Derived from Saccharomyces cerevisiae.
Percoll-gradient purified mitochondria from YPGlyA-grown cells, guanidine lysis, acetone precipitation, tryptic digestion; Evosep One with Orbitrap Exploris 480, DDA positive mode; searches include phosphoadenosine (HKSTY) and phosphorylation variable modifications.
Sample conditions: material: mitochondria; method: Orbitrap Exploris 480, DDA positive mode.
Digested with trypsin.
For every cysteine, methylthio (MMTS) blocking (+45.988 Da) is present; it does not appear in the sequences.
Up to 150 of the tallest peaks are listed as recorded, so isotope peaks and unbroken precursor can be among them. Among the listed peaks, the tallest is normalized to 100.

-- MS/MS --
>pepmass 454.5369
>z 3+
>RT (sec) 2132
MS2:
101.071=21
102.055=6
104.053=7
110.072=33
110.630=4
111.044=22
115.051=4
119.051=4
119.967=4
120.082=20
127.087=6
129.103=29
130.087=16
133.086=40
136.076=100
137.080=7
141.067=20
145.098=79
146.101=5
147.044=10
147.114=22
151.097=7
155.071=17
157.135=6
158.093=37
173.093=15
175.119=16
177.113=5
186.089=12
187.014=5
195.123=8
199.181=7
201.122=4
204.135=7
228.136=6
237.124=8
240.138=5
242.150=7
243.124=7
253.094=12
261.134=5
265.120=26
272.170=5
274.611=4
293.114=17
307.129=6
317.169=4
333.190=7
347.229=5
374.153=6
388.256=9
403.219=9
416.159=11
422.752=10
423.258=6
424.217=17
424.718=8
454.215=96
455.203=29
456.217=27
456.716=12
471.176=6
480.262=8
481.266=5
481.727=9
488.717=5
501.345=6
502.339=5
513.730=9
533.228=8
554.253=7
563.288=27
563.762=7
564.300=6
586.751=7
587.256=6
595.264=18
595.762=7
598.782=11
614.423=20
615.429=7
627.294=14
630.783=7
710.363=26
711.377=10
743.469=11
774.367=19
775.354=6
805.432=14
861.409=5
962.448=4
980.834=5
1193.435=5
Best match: TAYDHFM[+15.9949]FSAR - confident, 99%
Mods: oxidation on M7
Chemical formula: C61H84N16O18S
Calculated mass: 1360.5870 Da
Bond coverage: 9 of 10
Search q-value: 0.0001
Measured neutral mass: 1360.589 Da
Residues whose order the peaks leave open: S9-A10
Fragment annotation: 104.053 = imm M; 110.072 = imm H; 120.082 = imm F; 136.076 = imm Y; 137.080 = imm Y 13C; 145.098 = a2; 146.101 = a2 13C; 158.093 = y1-NH3; 173.093 = b2; 175.119 = y1; 333.190 = y3; 416.159 = internal-YDH; 424.217 = y7-CH4SO++; 424.718 = y7-CH4SO++ 13C; 456.217 = y7++; 456.716 = y7++ 13C; 480.262 = y4; 481.266 = y4 13C; 481.727 = y8-CH4SO++; 513.730 = y8++; 586.751 = y9-NH3++; 587.256 = y9-NH3++ 13C; 595.264 = y9++; 595.762 = y9++ 13C; 598.782 = y10-CH4SO++; 627.294 = y5; 630.783 = y10++; 710.363 = y6-CH4SO; 774.367 = y6; 962.448 = y8-CH4SO